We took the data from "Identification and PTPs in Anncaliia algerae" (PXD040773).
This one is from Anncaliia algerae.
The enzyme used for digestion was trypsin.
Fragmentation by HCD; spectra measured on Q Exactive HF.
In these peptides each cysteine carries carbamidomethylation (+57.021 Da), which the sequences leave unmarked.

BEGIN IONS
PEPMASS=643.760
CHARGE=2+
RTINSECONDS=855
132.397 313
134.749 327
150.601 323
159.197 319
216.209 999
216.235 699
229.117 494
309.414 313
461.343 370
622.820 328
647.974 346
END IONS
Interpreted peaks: b2 +ID = 229.117
Match: IDEFCM(ox)ENGR, 0.60